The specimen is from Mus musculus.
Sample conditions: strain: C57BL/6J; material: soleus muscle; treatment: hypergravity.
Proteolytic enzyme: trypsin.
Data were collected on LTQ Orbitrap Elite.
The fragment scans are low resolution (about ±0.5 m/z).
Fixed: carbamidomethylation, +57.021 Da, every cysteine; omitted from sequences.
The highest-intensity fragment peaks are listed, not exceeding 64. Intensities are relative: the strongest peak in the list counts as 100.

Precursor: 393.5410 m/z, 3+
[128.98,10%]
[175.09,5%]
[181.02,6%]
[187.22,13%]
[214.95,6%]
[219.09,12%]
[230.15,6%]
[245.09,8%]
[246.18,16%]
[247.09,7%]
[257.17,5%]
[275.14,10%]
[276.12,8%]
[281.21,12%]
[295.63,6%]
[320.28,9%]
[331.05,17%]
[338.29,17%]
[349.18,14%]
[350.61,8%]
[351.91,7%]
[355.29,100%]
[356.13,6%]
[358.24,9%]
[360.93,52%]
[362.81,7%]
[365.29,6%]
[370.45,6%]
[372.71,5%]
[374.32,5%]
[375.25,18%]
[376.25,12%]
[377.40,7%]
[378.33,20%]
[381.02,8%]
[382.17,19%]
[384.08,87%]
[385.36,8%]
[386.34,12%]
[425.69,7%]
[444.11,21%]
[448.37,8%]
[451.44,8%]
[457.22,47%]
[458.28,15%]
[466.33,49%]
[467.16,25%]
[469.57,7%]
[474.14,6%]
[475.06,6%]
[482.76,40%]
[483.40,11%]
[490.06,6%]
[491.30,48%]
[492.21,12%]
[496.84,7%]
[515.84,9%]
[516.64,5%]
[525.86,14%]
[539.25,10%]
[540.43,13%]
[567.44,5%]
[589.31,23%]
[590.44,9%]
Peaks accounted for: 275.14 y2 +KK, 491.30 y4 +SE, 482.76 y8^2, 355.29 y9^3 +V, 589.31 b5, 187.22 a2, 492.21 y4 iso1
Proposed peptides:
#1 DVKDMVSEKK, probability 0.99
Chemical formula: C49H87N13O18S; Share of listed intensity explained: 25%; Protein: Nebulin (Neb, A0A571BF58); Location: 5945-5954; Organism: Mus musculus; Neutral mass: 1177.601 Da